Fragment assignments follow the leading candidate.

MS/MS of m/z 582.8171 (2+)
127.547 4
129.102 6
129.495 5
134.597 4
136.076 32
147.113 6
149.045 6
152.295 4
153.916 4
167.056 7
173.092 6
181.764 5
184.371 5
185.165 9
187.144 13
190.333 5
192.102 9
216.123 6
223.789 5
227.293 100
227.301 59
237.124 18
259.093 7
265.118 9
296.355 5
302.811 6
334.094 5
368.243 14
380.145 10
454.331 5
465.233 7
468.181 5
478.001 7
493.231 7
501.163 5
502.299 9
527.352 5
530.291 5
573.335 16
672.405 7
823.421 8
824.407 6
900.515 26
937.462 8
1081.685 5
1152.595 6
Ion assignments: y1 at 147.113; y4 at 502.299; y5 at 573.335; y6 at 672.405; y8 at 900.515; b2 at 265.118; b3 at 380.145; b4 at 493.231; y1-H2O at 129.102; a2 at 237.124; a4 at 465.233; immonium Y at 136.076
Candidate: YTDLVAIQNK, 99%
Mods: none | Calculated mass: 1163.6186 Da | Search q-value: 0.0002

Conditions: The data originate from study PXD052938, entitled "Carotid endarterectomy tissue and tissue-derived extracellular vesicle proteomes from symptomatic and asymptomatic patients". The material is from Homo sapiens. The enzyme used for digestion was trypsin. Which instrument and fragmentation? Orbitrap Exploris 480 and HCD.